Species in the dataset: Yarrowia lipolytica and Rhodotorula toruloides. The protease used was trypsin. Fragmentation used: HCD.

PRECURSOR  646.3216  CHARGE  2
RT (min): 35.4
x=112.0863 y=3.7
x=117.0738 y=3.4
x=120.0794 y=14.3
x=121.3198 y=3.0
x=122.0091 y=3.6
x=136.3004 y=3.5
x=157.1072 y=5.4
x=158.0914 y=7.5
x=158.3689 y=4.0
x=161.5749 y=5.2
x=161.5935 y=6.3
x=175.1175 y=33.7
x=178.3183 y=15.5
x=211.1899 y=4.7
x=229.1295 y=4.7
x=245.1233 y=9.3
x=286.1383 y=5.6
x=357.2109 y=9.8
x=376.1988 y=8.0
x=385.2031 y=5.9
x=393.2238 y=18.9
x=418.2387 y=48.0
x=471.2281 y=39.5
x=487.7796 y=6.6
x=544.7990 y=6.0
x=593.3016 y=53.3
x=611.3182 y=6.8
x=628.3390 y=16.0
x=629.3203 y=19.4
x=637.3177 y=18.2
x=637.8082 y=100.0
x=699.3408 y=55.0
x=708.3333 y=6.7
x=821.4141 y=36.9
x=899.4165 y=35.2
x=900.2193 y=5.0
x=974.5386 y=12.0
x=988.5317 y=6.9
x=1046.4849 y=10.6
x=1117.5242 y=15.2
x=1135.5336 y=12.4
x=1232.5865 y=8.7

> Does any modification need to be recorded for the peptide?
No.

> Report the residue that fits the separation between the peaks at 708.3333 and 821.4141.
The gap amounts to 113.0808; the matching residue is leucine or isoleucine (L/I) at residue mass 113.0841.

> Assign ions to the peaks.
Imm-R-NH3 at 112.09, Imm-F at 120.08, y1-H2O at 157.11, y1-NH3 at 158.09, y1 at 175.12, y2-NH3 at 229.13, y3-NH3 at 376.20, y3 at 393.22, b4 at 471.23, y5 at 593.30, precursor-H2O²⁺ at 637.32, precursor-NH3²⁺ at 637.81, b6 at 699.34, y6 at 708.33, y7 at 821.41, b8 at 899.42, b9 at 1046.48, b10 at 1117.52, y10 at 1135.53

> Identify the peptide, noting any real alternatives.
RAQDLDAEFAR (confidence 0.99)

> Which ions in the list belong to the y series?
y1, y3, y5, y6, y7 and y10.

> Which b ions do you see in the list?
b4, b6, b8, b9 and b10.